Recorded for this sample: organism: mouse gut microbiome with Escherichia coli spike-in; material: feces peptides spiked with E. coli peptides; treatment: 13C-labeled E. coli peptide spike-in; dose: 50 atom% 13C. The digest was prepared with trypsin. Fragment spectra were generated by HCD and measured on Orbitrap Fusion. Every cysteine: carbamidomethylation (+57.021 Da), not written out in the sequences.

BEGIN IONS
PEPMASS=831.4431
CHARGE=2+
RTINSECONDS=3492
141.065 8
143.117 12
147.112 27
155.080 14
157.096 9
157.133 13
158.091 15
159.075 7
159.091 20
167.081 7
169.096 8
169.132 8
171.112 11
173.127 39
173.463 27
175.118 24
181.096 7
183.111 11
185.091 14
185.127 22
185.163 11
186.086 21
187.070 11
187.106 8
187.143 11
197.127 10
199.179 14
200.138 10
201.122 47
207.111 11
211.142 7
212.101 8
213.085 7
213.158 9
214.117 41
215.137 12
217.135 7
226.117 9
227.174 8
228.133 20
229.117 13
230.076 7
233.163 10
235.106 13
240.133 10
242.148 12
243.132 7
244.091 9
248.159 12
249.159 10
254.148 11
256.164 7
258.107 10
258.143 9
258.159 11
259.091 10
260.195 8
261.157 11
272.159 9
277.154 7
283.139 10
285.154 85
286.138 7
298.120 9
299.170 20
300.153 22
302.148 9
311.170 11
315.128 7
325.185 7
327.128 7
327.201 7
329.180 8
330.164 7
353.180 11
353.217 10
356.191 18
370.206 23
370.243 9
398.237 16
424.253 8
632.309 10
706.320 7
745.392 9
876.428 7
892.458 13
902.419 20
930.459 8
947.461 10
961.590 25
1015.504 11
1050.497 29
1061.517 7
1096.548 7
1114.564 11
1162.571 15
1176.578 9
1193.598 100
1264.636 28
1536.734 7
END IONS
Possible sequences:
- VNAIAPGFFLTNQNR	confident
Mods: none; Formula: C75H116N22O21; Theoretical neutral mass: 1660.8685 Da; Error: +1.9 ppm; Matched intensity: 33%; Cleavages seen: 9 of 14; Precursor neutral mass: 1660.872 Da; Order not shown by the fragments: V1-N2, G7-F8, T11-N14
Peak identities: {"158.091": "y(1)-17", "175.118": "y(1)", "214.117": "b(2)", "226.117": "internal APG", "256.164": "internal AIA", "285.154": "b(3)", "299.170": "internal NAI", "302.148": "internal PGF", "311.170": "internal LTN-18", "329.180": "internal LTN", "353.217": "internal AIAP", "370.206": "internal NAIA", "370.243": "a(4)", "398.237": "b(4)", "632.309": "y(5)", "745.392": "y(6)", "892.458": "y(7)", "1096.548": "y(9)", "1176.578": "y(10)-17", "1193.598": "y(10)", "1264.636": "y(11)"}
Apparently also in the isolation window: NAPSMFIYDNSYIK, charge 2, m/z 831.90; its peaks: y(1) 147.112, b(2) 186.086, y(2) 260.195, b(3) 283.139, y(7) 902.419, y(8) 1015.504, y(9) 1162.571